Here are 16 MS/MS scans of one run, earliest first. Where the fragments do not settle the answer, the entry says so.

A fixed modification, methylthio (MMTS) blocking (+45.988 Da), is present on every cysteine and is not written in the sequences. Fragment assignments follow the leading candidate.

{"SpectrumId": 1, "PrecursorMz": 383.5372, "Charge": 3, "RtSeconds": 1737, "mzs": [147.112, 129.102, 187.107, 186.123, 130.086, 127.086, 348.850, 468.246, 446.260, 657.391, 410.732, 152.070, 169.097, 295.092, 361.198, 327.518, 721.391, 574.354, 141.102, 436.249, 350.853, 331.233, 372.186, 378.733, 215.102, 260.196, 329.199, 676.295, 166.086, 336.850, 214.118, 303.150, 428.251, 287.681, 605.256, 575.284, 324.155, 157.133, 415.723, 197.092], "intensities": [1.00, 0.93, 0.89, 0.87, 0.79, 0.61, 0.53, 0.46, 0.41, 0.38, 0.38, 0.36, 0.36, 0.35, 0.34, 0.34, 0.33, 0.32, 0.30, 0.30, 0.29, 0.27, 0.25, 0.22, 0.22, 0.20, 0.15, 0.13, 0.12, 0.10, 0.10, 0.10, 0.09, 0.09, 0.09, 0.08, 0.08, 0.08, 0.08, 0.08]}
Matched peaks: 147.112 -> y1+; 129.102 -> y1-H2O+; 187.107 -> internal-VD-CO; 186.123 -> a2+; 130.086 -> y1-NH3+; 468.246 -> y8++; 446.260 -> y4+; 657.391 -> y6-CH4SO+; 410.732 -> y7++; 361.198 -> y6++; 721.391 -> y6+; 574.354 -> y5+; 436.249 -> y8-CH4SO++; 331.233 -> y3+; 378.733 -> y7-CH4SO++; 215.102 -> internal-VD; 260.196 -> y2+; 329.199 -> y6-CH4SO++; 214.118 -> b2+; 428.251 -> y4-H2O+; 287.681 -> y5++; 197.092 -> b2-NH3+
Top candidate: NVDVM[Oxidation]KDAIK (high, 99%)
Theoretical neutral mass: 1147.5907 Da

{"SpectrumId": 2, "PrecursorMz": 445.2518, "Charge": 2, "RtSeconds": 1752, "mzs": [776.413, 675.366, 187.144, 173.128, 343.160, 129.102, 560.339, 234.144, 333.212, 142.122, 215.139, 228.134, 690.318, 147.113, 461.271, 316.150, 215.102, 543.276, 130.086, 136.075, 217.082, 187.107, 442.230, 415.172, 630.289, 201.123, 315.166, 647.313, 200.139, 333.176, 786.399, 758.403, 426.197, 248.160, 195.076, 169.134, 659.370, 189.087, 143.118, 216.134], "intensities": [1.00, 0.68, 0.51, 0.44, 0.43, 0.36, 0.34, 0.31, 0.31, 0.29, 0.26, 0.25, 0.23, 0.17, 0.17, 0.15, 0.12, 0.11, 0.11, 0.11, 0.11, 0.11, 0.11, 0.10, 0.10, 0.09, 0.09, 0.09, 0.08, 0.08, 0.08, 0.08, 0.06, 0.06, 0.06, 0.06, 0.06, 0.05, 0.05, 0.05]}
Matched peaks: 776.413 -> y7+; 675.366 -> y6+; 187.144 -> a2+; 343.160 -> internal-DVQ; 129.102 -> y1-H2O+; 560.339 -> y5+; 234.144 -> y2+; 333.212 -> y3+; 215.139 -> b2+; 228.134 -> internal-VQ; 147.113 -> y1+; 461.271 -> y4+; 316.150 -> internal-TDV; 215.102 -> internal-DV; 130.086 -> y1-NH3+; 217.082 -> internal-TD; 187.107 -> internal-VS; 442.230 -> internal-DVQV; 315.166 -> internal-QVS; 200.139 -> internal-VQ-CO; 758.403 -> y7-H2O+; 189.087 -> internal-TD-CO; 216.134 -> y2-H2O+
Top candidate: ITDVQVSK (high, 99%)
Theoretical neutral mass: 888.4916 Da

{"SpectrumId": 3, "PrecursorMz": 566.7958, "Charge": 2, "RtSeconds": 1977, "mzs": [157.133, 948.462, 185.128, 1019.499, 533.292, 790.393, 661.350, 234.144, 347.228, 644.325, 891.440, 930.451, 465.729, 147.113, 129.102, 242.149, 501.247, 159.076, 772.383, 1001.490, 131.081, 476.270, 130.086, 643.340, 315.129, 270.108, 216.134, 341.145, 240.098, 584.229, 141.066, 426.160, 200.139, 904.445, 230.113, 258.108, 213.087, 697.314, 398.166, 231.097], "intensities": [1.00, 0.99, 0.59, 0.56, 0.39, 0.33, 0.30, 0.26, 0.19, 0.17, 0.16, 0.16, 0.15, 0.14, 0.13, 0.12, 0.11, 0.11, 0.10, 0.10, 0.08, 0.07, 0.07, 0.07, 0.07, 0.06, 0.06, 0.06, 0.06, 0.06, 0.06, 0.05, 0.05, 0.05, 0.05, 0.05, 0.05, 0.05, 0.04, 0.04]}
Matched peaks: 157.133 -> a2+; 948.462 -> y9+; 185.128 -> b2+; 1019.499 -> y10+; 533.292 -> y5+; 790.393 -> y7+; 661.350 -> y6+; 234.144 -> y2+; 347.228 -> y3+; 644.325 -> y6-NH3+; 891.440 -> y8+; 930.451 -> y9-H2O+; 465.729 -> y9-H2O++; 147.113 -> y1+; 129.102 -> y1-H2O+; 242.149 -> b3+; 501.247 -> y10-H2O++; 159.076 -> internal-GT; 772.383 -> y7-H2O+; 1001.490 -> y10-H2O+; 131.081 -> internal-GT-CO; 476.270 -> y4+; 130.086 -> y1-NH3+; 643.340 -> y6-H2O+; 315.129 -> internal-EQG; 216.134 -> y2-H2O+; 240.098 -> internal-EQ-H2O; 141.066 -> internal-GT-H2O; 230.113 -> internal-AGT; 258.108 -> internal-EQ; 213.087 -> internal-TE-H2O; 231.097 -> internal-TE
Top candidate: LAGTEQGELSK (high, 99%)
Theoretical neutral mass: 1131.5772 Da

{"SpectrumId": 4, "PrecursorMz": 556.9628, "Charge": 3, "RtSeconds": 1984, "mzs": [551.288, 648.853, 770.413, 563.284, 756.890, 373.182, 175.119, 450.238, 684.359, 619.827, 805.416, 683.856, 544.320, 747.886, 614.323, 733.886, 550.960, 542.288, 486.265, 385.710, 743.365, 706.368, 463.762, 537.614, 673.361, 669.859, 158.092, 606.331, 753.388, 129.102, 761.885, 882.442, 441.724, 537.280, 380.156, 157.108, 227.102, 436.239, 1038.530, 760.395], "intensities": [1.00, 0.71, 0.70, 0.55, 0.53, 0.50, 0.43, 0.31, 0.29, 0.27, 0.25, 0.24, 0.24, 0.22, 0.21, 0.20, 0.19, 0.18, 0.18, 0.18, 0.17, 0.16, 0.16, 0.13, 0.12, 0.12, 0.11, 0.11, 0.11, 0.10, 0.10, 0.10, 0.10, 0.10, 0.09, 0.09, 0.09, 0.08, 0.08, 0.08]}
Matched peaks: 551.288 -> prec-NH3+++; 648.853 -> y10++; 770.413 -> y6+; 563.284 -> b9++; 756.890 -> y12++; 373.182 -> b3+; 175.119 -> y1+; 450.238 -> b7++; 684.359 -> b11++ M+1; 619.827 -> b10++; 683.856 -> b11++; 544.320 -> y4+; 747.886 -> b12++; 614.323 -> b5+; 550.960 -> prec-H2O+++; 486.265 -> b4+; 385.710 -> y6++; 743.365 -> b6+; 706.368 -> y11++; 463.762 -> y7++; 673.361 -> y5+; 158.092 -> y1-NH3+; 753.388 -> y6-NH3+; 882.442 -> b7-NH3+; 441.724 -> b7-NH3++; 157.108 -> y1-H2O+; 227.102 -> internal-PE; 1038.530 -> y8-NH3+
Top candidate: RTDLQERPELQQR (high, 99%)
Theoretical neutral mass: 1667.8703 Da

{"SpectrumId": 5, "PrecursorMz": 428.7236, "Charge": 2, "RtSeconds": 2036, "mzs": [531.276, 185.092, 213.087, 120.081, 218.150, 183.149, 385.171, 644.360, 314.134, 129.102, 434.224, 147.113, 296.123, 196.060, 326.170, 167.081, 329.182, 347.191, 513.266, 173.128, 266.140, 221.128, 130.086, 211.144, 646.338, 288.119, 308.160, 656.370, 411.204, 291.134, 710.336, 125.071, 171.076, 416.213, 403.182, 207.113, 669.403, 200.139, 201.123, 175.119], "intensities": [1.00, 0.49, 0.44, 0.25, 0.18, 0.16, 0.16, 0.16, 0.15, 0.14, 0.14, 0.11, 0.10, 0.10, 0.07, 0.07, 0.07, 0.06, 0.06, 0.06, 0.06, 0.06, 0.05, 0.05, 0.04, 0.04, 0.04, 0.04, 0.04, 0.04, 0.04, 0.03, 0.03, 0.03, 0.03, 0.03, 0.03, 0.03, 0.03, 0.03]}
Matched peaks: 531.276 -> y5+; 185.092 -> a2+; 213.087 -> b2+; 218.150 -> y2+; 183.149 -> internal-PL-CO; 385.171 -> internal-PSEA; 644.360 -> y6+; 314.134 -> internal-PSE; 129.102 -> y1-H2O+; 434.224 -> y4+; 147.113 -> y1+; 296.123 -> internal-PSE-H2O; 326.170 -> b3+; 329.182 -> y3-H2O+; 347.191 -> y3+; 513.266 -> y5-H2O+; 266.140 -> y5++; 130.086 -> y1-NH3+; 211.144 -> internal-PL; 288.119 -> internal-SEA; 308.160 -> b3-H2O+; 710.336 -> b7+; 416.213 -> y4-H2O+; 200.139 -> y2-H2O+; 201.123 -> y2-NH3+
Top candidate: DPLPSEAK (high, 99%)
Theoretical neutral mass: 855.4338 Da

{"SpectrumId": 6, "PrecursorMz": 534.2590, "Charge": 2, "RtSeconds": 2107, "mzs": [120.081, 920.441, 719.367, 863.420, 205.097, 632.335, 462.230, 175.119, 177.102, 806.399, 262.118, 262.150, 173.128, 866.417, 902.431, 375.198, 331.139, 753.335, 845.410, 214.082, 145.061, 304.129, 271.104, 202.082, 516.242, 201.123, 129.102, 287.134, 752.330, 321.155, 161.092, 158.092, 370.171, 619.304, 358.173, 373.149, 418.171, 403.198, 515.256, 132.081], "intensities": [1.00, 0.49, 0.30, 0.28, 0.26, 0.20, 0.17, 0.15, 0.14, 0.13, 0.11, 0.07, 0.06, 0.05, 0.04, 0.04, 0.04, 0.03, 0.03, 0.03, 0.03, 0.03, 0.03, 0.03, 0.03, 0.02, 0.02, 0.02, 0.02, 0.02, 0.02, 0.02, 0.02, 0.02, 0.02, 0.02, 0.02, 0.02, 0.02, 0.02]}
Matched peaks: 120.081 -> imm F; 920.441 -> y10+; 719.367 -> y7+; 863.420 -> y9+; 205.097 -> b2+; 632.335 -> y6+; 462.230 -> y4+; 175.119 -> y1+; 177.102 -> a2+; 806.399 -> y8+; 262.118 -> b3+; 902.431 -> y10-H2O+; 375.198 -> y3+; 331.139 -> b4-H2O+; 845.410 -> y9-H2O+; 145.061 -> internal-GS; 202.082 -> internal-GGS; 516.242 -> y5-NH3+; 287.134 -> y2-NH3+; 158.092 -> y1-NH3+; 358.173 -> y3-NH3+; 418.171 -> b5-H2O+; 515.256 -> y5-H2O+
Top candidate: FGGSSVASAER (high, 99%)
Theoretical neutral mass: 1066.5043 Da

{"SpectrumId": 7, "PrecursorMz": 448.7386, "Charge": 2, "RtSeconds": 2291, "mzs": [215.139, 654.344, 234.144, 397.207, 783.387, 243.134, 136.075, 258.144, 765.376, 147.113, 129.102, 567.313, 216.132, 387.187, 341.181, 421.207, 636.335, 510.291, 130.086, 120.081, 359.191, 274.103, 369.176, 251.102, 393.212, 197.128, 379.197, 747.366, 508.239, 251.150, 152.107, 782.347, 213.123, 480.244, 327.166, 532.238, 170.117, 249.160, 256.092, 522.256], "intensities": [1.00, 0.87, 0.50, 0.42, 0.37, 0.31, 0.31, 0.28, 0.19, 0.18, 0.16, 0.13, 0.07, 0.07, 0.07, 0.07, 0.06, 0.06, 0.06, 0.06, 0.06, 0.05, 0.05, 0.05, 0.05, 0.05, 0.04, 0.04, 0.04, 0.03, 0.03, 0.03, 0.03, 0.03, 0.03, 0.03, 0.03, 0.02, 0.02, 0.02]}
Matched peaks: 215.139 -> a2+; 654.344 -> y6+; 234.144 -> y2+; 397.207 -> y3+; 783.387 -> y7+; 243.134 -> b2+; 136.075 -> imm Y; 258.144 -> internal-SGL; 765.376 -> y7-H2O+; 147.113 -> y1+; 129.102 -> y1-H2O+; 567.313 -> y5+; 216.132 -> y2-H2O+; 387.187 -> b4+; 421.207 -> internal-SGLY; 636.335 -> y6-H2O+; 510.291 -> y4+; 130.086 -> y1-NH3+; 359.191 -> a4+; 274.103 -> internal-ESG; 369.176 -> b4-H2O+; 251.102 -> internal-YS; 379.197 -> y3-H2O+; 256.092 -> internal-ESG-H2O
Top candidate: LESGLYSK (high, 99%)
Theoretical neutral mass: 895.4651 Da

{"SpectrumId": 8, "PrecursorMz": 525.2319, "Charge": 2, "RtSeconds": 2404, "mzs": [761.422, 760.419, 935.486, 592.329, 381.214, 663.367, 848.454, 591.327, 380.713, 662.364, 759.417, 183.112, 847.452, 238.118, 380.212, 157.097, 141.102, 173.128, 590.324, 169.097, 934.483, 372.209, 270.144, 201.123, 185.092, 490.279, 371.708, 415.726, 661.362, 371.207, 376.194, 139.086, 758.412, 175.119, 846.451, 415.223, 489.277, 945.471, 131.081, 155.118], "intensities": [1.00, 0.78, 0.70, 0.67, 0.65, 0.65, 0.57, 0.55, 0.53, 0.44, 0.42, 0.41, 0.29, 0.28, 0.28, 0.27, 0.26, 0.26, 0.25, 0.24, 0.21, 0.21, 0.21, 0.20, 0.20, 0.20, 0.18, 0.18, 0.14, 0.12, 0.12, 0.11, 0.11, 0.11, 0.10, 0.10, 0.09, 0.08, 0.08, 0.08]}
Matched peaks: 131.081 -> a2+
Top candidate: GTSEFYAM[Oxidation]K (low, 60%)

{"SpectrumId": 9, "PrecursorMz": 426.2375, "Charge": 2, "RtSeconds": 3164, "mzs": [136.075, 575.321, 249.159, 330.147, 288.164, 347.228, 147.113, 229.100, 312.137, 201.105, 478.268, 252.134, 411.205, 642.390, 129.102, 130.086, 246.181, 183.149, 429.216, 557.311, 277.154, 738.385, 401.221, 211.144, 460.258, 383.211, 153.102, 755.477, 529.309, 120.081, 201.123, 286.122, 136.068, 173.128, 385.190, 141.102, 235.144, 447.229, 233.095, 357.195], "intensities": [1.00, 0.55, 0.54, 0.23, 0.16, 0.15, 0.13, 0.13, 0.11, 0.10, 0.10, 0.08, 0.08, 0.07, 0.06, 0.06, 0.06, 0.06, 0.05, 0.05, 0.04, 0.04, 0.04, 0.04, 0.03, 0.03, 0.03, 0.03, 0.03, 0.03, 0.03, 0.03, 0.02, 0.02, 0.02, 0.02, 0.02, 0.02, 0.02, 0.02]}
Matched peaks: 136.075 -> imm Y; 575.321 -> y5+; 249.159 -> a2+; 330.147 -> internal-PMT; 288.164 -> y5++; 347.228 -> y3+; 147.113 -> y1+; 229.100 -> internal-PM; 312.137 -> internal-PMT-H2O; 201.105 -> internal-PM-CO; 478.268 -> y4+; 129.102 -> y1-H2O+; 130.086 -> y1-NH3+; 246.181 -> y2+; 429.216 -> internal-PMTV; 557.311 -> y5-H2O+; 277.154 -> b2+; 738.385 -> y6+; 460.258 -> y4-H2O+; 201.123 -> internal-TV; 173.128 -> internal-TV-CO; 233.095 -> internal-MT
Top candidate: LYPMTVK (high, 99%)
Theoretical neutral mass: 850.4623 Da

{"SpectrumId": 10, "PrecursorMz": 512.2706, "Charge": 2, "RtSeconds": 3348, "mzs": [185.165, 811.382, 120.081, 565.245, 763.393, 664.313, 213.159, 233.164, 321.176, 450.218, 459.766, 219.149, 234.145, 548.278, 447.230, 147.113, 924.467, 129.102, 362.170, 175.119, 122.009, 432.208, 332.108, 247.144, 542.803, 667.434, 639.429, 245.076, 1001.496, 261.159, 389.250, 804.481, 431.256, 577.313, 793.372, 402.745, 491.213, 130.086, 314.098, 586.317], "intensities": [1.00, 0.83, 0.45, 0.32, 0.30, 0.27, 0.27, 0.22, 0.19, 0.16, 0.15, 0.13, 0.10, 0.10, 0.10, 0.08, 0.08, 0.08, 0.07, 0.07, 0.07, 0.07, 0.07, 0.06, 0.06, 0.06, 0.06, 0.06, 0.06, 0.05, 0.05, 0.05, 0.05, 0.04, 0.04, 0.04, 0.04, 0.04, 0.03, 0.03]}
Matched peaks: 185.165 -> a2+; 811.382 -> y7+; 120.081 -> imm F; 565.245 -> y5+; 664.313 -> y6+; 213.159 -> b2+; 233.164 -> internal-IF-CO; 321.176 -> y3+; 450.218 -> y4+; 219.149 -> internal-FV-CO; 234.145 -> y2+; 147.113 -> y1+; 924.467 -> y8+; 129.102 -> y1-H2O+; 362.170 -> internal-FVD; 432.208 -> y4-H2O+; 332.108 -> internal-DES; 247.144 -> internal-FV; 245.076 -> internal-DE; 261.159 -> internal-IF; 793.372 -> y7-H2O+; 491.213 -> internal-FVDE; 130.086 -> y1-NH3+; 314.098 -> internal-DES-H2O
Top candidate: VIFVDESSK (high, 99%)
Theoretical neutral mass: 1022.5284 Da

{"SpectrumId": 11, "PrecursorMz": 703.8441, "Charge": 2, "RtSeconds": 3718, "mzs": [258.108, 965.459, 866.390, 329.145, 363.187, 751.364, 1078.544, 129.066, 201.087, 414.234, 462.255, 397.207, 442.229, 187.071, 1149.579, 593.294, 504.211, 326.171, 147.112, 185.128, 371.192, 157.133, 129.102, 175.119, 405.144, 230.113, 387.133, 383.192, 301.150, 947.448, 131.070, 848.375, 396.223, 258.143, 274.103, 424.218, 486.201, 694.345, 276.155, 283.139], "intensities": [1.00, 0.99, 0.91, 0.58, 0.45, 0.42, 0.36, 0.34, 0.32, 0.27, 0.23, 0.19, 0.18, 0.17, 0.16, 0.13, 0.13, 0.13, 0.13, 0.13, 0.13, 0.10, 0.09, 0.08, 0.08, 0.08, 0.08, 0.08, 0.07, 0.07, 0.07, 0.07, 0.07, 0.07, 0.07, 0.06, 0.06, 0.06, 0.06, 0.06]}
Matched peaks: 258.108 -> b3+; 965.459 -> y9+; 866.390 -> y8+; 329.145 -> b4+; 363.187 -> y3+; 751.364 -> y7+; 1078.544 -> y10+; 129.066 -> b2+; 201.087 -> internal-EA; 414.234 -> a5+; 462.255 -> y4+; 442.229 -> b5+; 187.071 -> internal-GE; 1149.579 -> y11+; 593.294 -> y5+; 147.112 -> y1+; 185.128 -> internal-AL; 371.192 -> internal-GEAL; 157.133 -> internal-AL-CO; 129.102 -> y1-H2O+; 405.144 -> internal-DGTM; 230.113 -> a3+; 301.150 -> a4+; 947.448 -> y9-H2O+; 848.375 -> y8-H2O+; 258.143 -> y2-H2O+; 274.103 -> internal-DGT; 424.218 -> b5-H2O+; 694.345 -> y6+; 276.155 -> y2+
Top candidate: AGEALVDGTMVSEK (high, 99%)
Theoretical neutral mass: 1405.6759 Da

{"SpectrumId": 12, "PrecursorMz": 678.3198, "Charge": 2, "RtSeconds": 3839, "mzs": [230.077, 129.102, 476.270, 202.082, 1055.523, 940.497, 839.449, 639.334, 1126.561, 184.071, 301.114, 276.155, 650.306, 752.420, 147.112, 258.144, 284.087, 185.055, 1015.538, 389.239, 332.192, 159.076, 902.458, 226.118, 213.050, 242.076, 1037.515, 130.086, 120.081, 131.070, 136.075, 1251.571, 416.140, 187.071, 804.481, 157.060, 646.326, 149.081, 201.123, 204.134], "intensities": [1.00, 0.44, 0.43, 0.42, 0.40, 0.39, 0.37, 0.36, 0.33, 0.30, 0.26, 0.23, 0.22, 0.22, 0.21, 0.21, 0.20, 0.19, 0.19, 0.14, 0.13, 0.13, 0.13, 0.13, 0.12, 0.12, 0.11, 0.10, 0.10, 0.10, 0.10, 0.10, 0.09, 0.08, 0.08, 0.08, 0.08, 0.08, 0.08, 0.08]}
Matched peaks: 230.077 -> b2+; 129.102 -> y1-H2O+; 476.270 -> y4+; 202.082 -> a2+; 1055.523 -> y9+; 940.497 -> y8+; 839.449 -> y7+; 639.334 -> y5+; 1126.561 -> y10+; 301.114 -> b3+; 276.155 -> y2+; 752.420 -> y6+; 147.112 -> y1+; 258.144 -> y2-H2O+; 284.087 -> b3-NH3+; 389.239 -> y3+; 159.076 -> internal-DA-CO; 213.050 -> b2-NH3+; 1037.515 -> y9-H2O+; 130.086 -> y1-NH3+; 136.075 -> imm Y; 416.140 -> b4+; 187.071 -> internal-DA; 201.123 -> internal-SL
Top candidate: NDADTSLYSIEK (high, 99%)
Theoretical neutral mass: 1354.6252 Da

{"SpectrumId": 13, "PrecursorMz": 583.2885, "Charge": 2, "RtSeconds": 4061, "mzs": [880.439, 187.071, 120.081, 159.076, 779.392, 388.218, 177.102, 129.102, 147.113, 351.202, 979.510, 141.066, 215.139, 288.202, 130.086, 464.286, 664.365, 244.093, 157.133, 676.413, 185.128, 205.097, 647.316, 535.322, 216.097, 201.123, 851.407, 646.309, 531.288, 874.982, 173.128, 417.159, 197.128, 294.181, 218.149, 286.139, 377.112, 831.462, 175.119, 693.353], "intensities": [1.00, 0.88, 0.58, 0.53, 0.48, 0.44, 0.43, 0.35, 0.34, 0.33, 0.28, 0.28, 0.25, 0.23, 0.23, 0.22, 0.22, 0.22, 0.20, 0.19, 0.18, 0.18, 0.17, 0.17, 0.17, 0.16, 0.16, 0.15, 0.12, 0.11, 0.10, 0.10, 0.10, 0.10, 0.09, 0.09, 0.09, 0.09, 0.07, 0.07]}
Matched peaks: 880.439 -> y8+; 187.071 -> b2+; 120.081 -> imm F; 159.076 -> a2+; 779.392 -> y7+; 177.102 -> internal-GF-CO; 129.102 -> y1-H2O+; 147.113 -> y1+; 351.202 -> y3+; 979.510 -> y9+; 130.086 -> y1-NH3+; 464.286 -> y4+; 664.365 -> y6+; 157.133 -> internal-AL-CO; 185.128 -> internal-AL; 205.097 -> internal-GF; 535.322 -> y5+; 201.123 -> internal-VT; 173.128 -> internal-VT-CO; 417.159 -> internal-TDEA; 294.181 -> y2+; 286.139 -> b3+
Top candidate: GEVTDEALGFK (high, 99%)
Theoretical neutral mass: 1164.5663 Da

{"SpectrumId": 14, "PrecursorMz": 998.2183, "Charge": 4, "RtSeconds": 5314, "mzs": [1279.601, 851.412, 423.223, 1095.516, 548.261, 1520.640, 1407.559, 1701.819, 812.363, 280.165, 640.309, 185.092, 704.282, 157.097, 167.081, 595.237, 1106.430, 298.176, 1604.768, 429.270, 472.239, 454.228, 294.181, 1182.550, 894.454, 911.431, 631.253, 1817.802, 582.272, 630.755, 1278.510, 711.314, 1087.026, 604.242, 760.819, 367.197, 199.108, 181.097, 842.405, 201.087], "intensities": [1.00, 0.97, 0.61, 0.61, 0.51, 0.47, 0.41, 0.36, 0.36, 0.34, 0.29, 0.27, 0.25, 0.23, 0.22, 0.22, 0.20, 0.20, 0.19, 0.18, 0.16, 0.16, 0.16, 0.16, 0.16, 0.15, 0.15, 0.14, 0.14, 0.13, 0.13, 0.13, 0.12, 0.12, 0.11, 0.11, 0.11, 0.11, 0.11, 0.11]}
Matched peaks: 1279.601 -> y13+; 851.412 -> y17++; 423.223 -> internal-PPVE; 1095.516 -> y11+; 548.261 -> y11++; 1520.640 -> b14+; 1407.559 -> b13+; 1701.819 -> y17+; 812.363 -> y8+; 280.165 -> internal-LPS-H2O; 640.309 -> y13++; 185.092 -> internal-PS; 704.282 -> b13++; 157.097 -> internal-PS-CO; 167.081 -> internal-PS-H2O; 595.237 -> b11-H2O++; 1106.430 -> b10+; 298.176 -> internal-LPS; 1604.768 -> y16+; 472.239 -> b4+; 454.228 -> b4-H2O+; 294.181 -> internal-PPV; 1182.550 -> y12+; 911.431 -> y9+; 631.253 -> b12-NH3++; 1817.802 -> b17+; 582.272 -> y6+; 630.755 -> b12-H2O++; 1278.510 -> b12+; 711.314 -> y7+; 1087.026 -> y22++; 604.242 -> b11++; 760.819 -> b14++; 199.108 -> internal-PT; 181.097 -> internal-PT-H2O; 842.405 -> y17-H2O++; 201.087 -> internal-EA
Top candidate: KDVEADDM[Oxidation]GETAELPSLPTVSSPPVEPSPSVTESSSSSK (fairly high, 90%)
Theoretical neutral mass: 3988.8471 Da

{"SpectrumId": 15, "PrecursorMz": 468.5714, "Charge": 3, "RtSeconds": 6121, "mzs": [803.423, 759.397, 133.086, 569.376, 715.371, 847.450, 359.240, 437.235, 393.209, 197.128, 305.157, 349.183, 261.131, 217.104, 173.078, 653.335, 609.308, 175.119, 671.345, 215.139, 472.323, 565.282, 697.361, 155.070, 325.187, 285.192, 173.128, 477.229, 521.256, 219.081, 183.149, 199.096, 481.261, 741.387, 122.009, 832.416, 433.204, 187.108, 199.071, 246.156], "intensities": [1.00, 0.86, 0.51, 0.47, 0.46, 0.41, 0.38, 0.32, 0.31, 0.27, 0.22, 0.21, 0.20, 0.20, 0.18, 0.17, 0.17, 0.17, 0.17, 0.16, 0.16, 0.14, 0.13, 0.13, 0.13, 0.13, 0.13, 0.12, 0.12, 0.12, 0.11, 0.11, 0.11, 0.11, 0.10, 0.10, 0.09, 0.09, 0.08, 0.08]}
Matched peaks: 569.376 -> y5+; 359.240 -> y3+; 175.119 -> y1+; 215.139 -> a2+; 472.323 -> y4+; 285.192 -> y5++; 832.416 -> y7+; 246.156 -> y2+
Top candidate: ELESICNPIIAR (high, 99%)
Theoretical neutral mass: 1402.6949 Da

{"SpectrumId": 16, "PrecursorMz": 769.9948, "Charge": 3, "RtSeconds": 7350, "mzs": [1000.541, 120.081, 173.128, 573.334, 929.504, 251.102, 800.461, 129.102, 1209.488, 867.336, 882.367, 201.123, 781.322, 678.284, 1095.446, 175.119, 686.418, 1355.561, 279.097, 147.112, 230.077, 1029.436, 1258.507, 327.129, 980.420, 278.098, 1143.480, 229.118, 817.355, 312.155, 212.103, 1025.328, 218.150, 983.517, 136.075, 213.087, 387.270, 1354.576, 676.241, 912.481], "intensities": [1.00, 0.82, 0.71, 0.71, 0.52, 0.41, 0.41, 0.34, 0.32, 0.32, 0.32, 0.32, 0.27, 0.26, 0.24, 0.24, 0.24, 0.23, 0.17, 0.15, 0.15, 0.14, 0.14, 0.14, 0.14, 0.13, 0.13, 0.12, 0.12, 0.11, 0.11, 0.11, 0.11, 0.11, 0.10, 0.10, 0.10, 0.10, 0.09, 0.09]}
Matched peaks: 120.081 -> imm F; 173.128 -> a2+; 129.102 -> y1-H2O+; 882.367 -> y8+; 201.123 -> b2+; 781.322 -> y7+; 1095.446 -> y20-NH3++; 147.112 -> y1+; 1029.436 -> y9+; 1143.480 -> y10+; 218.150 -> y2+; 1354.576 -> y12+; 676.241 -> b7-H2O+
Top candidate: TVADGTCLFPNNFTGCEDLAK (fairly high, 90%)
Theoretical neutral mass: 2306.9680 Da

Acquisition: The analysed material came from Marchantia polymorpha. Enzymatic digestion was performed using trypsin. Mass spectrometer: Orbitrap Exploris 480. Fragmentation method: HCD.